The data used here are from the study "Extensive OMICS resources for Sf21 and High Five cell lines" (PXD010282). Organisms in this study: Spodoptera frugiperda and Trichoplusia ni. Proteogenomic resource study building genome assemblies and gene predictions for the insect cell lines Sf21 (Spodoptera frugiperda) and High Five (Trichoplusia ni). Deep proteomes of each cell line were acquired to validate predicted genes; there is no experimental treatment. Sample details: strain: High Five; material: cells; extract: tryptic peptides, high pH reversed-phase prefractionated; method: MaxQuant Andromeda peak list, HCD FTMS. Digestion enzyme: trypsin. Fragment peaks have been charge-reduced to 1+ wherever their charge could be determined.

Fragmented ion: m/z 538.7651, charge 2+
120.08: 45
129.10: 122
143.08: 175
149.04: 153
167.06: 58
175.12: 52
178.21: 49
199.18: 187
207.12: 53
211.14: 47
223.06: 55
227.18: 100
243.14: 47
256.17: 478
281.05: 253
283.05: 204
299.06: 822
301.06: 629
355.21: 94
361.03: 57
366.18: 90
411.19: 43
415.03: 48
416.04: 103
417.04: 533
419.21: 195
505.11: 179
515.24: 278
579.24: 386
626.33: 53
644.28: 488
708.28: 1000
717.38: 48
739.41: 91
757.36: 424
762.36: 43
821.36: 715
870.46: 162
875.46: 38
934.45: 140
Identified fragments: 175.12 = y1, 419.21 = y3, 579.24 = y4, 708.28 = y5, 821.36 = y6, 411.19 = y6²⁺, 934.45 = y7, 143.08 = b2, 256.17 = b3, 355.21 = y3-CH4SO, 515.24 = y4-CH4SO, 644.28 = y5-CH4SO, 757.36 = y6-CH4SO, 870.46 = y7-CH4SO
Best hit: AALLEC(+57.02)PM(+15.99)R
Match probability: 99%
Calculated monoisotopic mass: 1075.5154 Da
Explained intensity: 53%
Cleavages seen: 6 of 8
Neutral mass: 1075.516 Da
Order not shown by the fragments: P7-M8